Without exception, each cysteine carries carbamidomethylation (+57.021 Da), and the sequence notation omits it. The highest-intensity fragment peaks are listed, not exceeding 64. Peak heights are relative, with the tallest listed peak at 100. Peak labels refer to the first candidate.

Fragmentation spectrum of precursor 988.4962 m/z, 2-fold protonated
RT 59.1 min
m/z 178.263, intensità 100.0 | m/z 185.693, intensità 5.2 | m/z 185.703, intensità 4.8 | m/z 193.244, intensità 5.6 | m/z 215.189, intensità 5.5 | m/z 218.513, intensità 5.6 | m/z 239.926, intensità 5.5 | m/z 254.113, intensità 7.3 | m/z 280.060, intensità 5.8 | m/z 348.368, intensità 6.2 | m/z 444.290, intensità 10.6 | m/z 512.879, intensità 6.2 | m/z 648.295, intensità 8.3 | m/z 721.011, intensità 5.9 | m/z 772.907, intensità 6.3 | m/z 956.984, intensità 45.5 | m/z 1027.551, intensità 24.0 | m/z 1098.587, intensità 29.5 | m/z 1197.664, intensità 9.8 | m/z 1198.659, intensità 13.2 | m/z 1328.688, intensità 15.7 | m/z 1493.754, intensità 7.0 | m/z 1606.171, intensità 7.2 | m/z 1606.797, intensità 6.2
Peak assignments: 444.290 (y4) | 1027.551 (y10) | 1098.587 (y11 +A) | 1197.664 (y12 +V) | 1328.688 (y13 +M) | 648.295 (b6) | 254.113 (b3-H2O) | 1198.659 (y12 13C)
Top hit: PSSVNYMVAPVTGNDVGIR
How sure: high
Modifications: none; Elemental formula: C85H138N24O28S; Precursor mass error: -2.8 ppm; Share of listed intensity explained: 34%; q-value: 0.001; Source protein: Syndecan binding protein (SDCBP, A0A2I3NBL2); Order not fixed by the main ion series: P1-Y6, P10-D15, V16-R19

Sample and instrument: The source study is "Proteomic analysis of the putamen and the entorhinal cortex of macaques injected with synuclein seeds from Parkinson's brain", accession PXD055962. Recorded for this sample: organism: Papio (baboon). The protease here was trypsin. Setup: Orbitrap Fusion Lumos, HCD.